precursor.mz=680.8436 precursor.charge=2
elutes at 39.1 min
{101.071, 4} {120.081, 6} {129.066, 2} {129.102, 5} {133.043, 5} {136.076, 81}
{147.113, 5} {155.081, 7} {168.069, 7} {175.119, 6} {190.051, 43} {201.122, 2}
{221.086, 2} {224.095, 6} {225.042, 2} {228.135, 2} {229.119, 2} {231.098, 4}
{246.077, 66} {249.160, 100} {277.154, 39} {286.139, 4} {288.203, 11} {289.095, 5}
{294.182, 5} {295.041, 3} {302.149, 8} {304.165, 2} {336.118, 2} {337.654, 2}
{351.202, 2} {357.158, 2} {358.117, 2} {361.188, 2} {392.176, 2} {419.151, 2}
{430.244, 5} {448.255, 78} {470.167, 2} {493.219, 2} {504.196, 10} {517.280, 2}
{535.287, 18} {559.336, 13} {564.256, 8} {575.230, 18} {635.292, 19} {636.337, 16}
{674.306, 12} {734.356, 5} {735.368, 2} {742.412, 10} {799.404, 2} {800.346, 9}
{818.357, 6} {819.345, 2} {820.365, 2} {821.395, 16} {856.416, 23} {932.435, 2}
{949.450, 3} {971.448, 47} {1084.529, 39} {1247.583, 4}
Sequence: IYLDGYTSPGFK, secure
Theoretical neutral mass: 1359.6711 Da | Share of listed intensity explained: 61% | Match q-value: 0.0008 | Source protein: Collagen alpha-1(XII) chain (Col12a1, Q60847) | Position in protein: 2513-2524 | Organism: Mus musculus | Observed mass: 1359.673 Da
Annotation: {"147.113": "y1", "294.182": "y2", "351.202": "y3", "448.255": "y4", "535.287": "y5", "636.337": "y6", "799.404": "y7", "856.416": "y8", "971.448": "y9", "1084.529": "y10", "1247.583": "y11", "277.154": "b2", "129.102": "y1-H2O", "430.244": "y4-H2O", "517.280": "y5-H2O", "249.160": "a2", "155.081": "internal-PG", "201.122": "internal-LD-CO", "229.119": "internal-LD", "286.139": "internal-LDG", "302.149": "internal-PGF", "336.118": "internal-DGY", "120.081": "imm F", "136.076": "imm Y"}

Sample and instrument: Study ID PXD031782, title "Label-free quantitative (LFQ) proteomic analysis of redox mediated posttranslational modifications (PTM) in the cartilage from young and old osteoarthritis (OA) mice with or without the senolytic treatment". The sample comes from Mus musculus. Recorded for this sample: strain: C57BL/6; material: knee joint cartilage; health: osteoarthritis (anterior cruciate ligament transection). Proteins were subjected to digestion with trypsin. Data acquired on Q Exactive HF.